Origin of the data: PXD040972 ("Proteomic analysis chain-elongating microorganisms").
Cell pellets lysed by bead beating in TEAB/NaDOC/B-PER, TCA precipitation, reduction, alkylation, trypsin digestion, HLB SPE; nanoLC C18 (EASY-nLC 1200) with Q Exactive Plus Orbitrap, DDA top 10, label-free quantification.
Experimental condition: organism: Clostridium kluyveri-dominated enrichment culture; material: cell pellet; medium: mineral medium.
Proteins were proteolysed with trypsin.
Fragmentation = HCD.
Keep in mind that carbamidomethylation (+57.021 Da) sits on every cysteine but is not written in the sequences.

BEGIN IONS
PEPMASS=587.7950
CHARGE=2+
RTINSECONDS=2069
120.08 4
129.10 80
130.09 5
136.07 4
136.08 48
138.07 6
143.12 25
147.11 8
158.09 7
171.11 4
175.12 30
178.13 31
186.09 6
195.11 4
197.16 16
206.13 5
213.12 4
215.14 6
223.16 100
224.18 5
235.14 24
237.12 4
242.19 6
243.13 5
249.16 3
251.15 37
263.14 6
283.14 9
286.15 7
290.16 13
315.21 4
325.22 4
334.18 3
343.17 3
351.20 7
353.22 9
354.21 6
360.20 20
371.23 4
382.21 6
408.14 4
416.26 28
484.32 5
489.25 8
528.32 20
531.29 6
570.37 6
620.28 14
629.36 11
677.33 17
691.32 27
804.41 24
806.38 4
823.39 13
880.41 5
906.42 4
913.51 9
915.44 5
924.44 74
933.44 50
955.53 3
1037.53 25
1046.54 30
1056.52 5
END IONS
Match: HITYEDLQR, 99%
Mods: none
Monoisotopic mass: 1173.5778 Da
Precursor mass error: -2.0 ppm
Bond coverage: 6 of 8
Observed mass: 1173.575 Da
Peak identities:
  136.08 imm(Y)
  158.09 y1-NH3
  175.12 y1
  223.16 a2
  251.15 b2
  286.15 y2-NH3
  408.14 int. YED
  416.26 y3
  531.29 y4
  823.39 y6
  906.42 y7-H2O
  924.44 y7
  1037.53 y8